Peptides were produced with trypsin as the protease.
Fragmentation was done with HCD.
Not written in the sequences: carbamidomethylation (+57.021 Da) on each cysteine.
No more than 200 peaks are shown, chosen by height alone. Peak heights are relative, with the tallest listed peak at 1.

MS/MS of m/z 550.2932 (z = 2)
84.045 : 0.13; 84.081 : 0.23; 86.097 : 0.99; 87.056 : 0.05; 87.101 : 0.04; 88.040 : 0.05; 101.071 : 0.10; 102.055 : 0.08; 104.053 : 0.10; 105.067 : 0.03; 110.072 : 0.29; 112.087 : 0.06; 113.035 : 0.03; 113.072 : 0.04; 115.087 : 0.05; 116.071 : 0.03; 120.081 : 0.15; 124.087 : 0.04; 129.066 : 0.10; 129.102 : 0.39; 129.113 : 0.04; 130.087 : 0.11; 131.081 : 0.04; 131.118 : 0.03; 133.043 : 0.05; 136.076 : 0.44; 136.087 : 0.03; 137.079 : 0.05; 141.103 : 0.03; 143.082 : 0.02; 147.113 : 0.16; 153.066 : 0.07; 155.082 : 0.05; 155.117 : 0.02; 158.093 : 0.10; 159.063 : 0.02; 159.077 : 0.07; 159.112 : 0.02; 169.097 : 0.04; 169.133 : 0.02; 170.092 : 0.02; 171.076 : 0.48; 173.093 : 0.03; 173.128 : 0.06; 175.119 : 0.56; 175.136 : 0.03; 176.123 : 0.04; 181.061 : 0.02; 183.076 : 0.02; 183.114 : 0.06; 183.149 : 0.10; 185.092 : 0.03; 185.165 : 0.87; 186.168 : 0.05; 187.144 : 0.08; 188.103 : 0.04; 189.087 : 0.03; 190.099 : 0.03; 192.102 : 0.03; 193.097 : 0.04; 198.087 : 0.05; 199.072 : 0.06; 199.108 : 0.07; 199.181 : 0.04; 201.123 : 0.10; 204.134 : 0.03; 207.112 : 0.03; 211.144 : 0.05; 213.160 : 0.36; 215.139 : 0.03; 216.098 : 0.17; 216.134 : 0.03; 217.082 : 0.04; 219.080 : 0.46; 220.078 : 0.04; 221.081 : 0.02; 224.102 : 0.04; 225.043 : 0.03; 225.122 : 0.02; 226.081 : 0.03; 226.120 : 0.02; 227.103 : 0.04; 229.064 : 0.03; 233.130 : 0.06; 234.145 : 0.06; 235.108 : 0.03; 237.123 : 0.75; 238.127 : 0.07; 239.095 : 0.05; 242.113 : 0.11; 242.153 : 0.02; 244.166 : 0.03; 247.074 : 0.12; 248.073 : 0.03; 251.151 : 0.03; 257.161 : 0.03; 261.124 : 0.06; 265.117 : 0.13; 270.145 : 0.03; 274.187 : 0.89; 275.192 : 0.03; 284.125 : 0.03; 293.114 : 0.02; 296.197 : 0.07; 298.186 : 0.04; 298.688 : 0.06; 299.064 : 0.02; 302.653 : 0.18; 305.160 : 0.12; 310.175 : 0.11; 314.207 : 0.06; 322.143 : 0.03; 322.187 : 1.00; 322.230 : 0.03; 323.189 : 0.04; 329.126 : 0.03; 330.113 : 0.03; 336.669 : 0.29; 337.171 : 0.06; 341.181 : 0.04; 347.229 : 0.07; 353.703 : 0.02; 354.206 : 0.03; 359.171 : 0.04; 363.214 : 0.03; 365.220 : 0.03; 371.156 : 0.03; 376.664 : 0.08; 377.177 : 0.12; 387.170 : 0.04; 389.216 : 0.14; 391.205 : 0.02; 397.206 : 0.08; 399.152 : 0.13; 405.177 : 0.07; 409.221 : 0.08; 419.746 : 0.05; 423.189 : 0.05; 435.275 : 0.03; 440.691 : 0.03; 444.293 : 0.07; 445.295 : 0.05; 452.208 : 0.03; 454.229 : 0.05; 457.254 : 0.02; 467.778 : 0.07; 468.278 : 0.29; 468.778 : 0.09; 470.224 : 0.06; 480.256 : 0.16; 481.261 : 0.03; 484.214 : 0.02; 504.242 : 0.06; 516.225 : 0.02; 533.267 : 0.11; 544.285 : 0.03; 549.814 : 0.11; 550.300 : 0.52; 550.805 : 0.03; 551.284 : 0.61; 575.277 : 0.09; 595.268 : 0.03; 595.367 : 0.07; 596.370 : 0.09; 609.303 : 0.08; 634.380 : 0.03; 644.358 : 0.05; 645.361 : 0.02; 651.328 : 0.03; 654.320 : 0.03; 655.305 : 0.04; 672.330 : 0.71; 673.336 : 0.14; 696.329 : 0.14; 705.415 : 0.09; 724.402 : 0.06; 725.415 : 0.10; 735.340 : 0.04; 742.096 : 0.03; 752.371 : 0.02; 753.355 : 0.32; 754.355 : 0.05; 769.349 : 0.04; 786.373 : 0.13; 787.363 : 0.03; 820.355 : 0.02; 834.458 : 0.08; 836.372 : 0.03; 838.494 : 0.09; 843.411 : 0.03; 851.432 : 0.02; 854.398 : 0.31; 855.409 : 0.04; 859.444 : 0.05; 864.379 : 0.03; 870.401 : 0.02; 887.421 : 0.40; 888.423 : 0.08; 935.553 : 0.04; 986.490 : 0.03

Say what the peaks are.
175.119 = y1, 274.187 = y2, 389.216 = y3, 504.242 = y4, 575.277 = y5, 672.330 = y6, 336.669 = y6²⁺, 786.373 = y7, 887.421 = y8, 986.490 = y9, 213.160 = b2, 314.207 = b3, 158.093 = y1-NH3, 257.161 = y2-NH3, 654.320 = y6-H2O, 655.305 = y6-NH3, 769.349 = y7-NH3, 870.401 = y8-NH3, 296.197 = b3-H2O, 185.165 = a2, 284.125 = int PAD, 399.152 = int PADD, 86.097 = Imm-L/I, 87.056 = Imm-N, 88.040 = Imm-D, 112.087 = Imm-R-NH3, 129.113 = Imm-R, 87.101 = Imm-L/I 13C, 176.123 = y1 13C, 186.168 = a2 13C, 275.192 = y2 13C, 337.171 = y6²⁺ 13C, 673.336 = y6 13C, 888.423 = y8 13C

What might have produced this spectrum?
LVTNPADDVR (prob. 99%)
Likely interfering peptide: DMTGSEASFR (2+, m/z 550.74): 247.074 = b2, 322.187 = y2, 409.221 = y3, 480.256 = y4, 609.303 = y5, 696.329 = y6, 753.355 = y7, 854.398 = y8